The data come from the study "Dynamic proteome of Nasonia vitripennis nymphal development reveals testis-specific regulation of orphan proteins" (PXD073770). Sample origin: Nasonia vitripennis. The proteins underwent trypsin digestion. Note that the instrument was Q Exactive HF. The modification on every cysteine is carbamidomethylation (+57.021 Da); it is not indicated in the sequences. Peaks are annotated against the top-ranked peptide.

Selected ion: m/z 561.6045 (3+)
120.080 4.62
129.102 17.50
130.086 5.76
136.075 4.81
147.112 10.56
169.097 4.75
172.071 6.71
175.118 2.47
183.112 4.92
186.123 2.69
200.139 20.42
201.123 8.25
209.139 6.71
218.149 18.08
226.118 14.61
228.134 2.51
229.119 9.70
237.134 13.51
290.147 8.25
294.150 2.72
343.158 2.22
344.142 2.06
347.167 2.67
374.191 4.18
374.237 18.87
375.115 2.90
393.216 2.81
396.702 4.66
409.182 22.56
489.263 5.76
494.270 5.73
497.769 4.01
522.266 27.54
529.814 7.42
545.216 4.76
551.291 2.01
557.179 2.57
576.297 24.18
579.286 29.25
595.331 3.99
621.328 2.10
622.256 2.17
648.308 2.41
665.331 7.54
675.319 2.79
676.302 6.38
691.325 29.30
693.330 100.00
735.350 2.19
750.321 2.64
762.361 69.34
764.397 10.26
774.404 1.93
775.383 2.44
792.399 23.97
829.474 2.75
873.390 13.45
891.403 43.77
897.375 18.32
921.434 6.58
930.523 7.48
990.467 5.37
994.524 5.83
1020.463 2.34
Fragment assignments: y1-H2O+ = 129.102; y1-NH3+ = 130.086; y1+ = 147.112; int(GN) = 172.071; y2-H2O+ = 200.139; y2-NH3+ = 201.123; a2+ = 209.139; y2+ = 218.149; int(GVA) = 228.134; int(DL) = 229.119; b2+ = 237.134; b6++ = 290.147; int(NVE) = 343.158; b7++ = 347.167; y4+ = 374.237; int(DSDG) = 375.115; b8++ = 396.702; b4+ = 409.182; y5+ = 489.263; a5+ = 494.270; b5+ = 522.266; a6+ = 551.291; y6+ = 576.297; b6+ = 579.286; a7+ = 665.331; b7-H2O+ = 675.319; b7-NH3+ = 676.302; y7+ = 691.325; b7+ = 693.330; y8+ = 762.361; a8+ = 764.397; b8+ = 792.399; y9-H2O+ = 873.390; y9+ = 891.403; b9+ = 921.434; y10+ = 990.467
Candidate: HVGDLGNVEADSDGVAK (99%)
Modified residues: none; Calculated mass: 1681.7907 Da; Precursor error: +0.6 ppm; Intensity explained: 83%; Backbone bonds with an ion: 13 of 16; Neutral mass: 1681.792 Da; Residues the ladder does not order: H1-V2, G3-D4, G14-V15